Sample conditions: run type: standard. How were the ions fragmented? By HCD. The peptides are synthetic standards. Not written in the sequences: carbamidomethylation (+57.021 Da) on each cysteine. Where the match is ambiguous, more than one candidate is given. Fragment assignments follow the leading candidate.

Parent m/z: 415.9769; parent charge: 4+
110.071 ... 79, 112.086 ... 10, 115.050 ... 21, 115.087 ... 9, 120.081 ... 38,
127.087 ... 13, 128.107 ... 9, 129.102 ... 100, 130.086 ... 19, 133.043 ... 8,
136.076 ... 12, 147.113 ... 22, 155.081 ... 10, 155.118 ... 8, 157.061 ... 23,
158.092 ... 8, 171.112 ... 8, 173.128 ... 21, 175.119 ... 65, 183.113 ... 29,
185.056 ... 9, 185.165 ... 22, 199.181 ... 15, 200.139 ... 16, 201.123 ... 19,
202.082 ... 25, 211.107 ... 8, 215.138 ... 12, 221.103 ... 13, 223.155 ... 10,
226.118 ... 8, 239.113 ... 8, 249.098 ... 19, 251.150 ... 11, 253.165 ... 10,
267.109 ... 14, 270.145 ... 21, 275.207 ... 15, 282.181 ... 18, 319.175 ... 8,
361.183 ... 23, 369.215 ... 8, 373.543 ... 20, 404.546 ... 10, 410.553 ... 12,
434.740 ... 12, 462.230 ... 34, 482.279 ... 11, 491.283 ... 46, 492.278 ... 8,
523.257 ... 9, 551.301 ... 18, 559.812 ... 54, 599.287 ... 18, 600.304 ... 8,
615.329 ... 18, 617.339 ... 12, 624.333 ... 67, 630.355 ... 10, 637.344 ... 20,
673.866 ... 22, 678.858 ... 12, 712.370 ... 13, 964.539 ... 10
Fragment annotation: 175.119 (y1 +R), 361.183 (y3 +GE), 462.230 (y4 +T), 599.287 (y5 +H), 712.370 (y6 +I), 434.740 (y7(2+) +R), 491.283 (y8(2+) +L), 559.812 (y9(2+) +H), 373.543 (y9(3+)), 624.333 (y10(2+) +E), 673.866 (y11(2+) +V), 202.082 (b2 +SN), 158.092 (y1-NH3), 964.539 (y8-NH3), 482.279 (y8-H2O(2+)), 551.301 (y9-NH3(2+)), 615.329 (y10-H2O(2+)), 185.056 (b2-NH3), 221.103 (int HT-H2O), 223.155 (int HL-CO), 239.113 (int HT), 249.098 (int EH-H2O), 251.150 (int HL), 267.109 (int EH), 110.071 (H immonium), 112.086 (R-NH3 immonium)
Suggested sequence: SNLVEHLRIHTGER - secure
Calculated mass: 1659.8805 Da | Cleavages seen: 11 of 13 | Order not fixed by the main ion series: S1-N2, G12-E13